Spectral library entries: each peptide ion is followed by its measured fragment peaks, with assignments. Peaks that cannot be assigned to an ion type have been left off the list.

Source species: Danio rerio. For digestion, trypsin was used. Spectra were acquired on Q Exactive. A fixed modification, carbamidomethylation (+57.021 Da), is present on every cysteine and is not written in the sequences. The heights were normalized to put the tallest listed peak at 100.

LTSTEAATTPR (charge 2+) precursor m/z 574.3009
* mz=86.097 int=100 <imm L/I>
* mz=933.461 int=34 <y9>
* mz=616.337 int=28 <y6>
* mz=187.144 int=27 <a2>
* mz=215.139 int=26 <b2>
* mz=84.045 int=23 <imm E-H2O>
* mz=175.119 int=18 <y1>
* mz=545.303 int=18 <y5>
* mz=197.128 int=17 <b2-H2O>
* mz=102.056 int=17 <imm E>
* mz=846.426 int=16 <y8>
* mz=745.387 int=16 <y7>
* mz=474.267 int=11 <y4>
Confidence: confident, 99%

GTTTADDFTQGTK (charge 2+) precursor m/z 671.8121
* mz=129.102 int=100 <y1-H2O>
* mz=185.091 int=51 <internal-TT-H2O>
* mz=911.409 int=47 <y8>
* mz=982.449 int=42 <y9>
* mz=130.086 int=38 <y1-NH3>
* mz=242.113 int=33 <b3-H2O>
* mz=305.181 int=33 <y3>
* mz=147.112 int=30 <y1>
* mz=120.081 int=30 <imm F>
* mz=159.076 int=28 <b2>
* mz=131.081 int=26 <a2>
* mz=681.357 int=24 <y6>
* mz=433.241 int=24 <y4>
* mz=175.106 int=22 <internal-TT-CO>
* mz=534.283 int=22 <y5>
* mz=343.161 int=19 <b4-H2O>
* mz=101.071 int=19 <imm Q>
* mz=1083.485 int=18 <y10>
* mz=141.066 int=17 <b2-H2O>
* mz=796.374 int=16 <y7>
* mz=203.102 int=16 <internal-TT>
Confidence: confident, 99%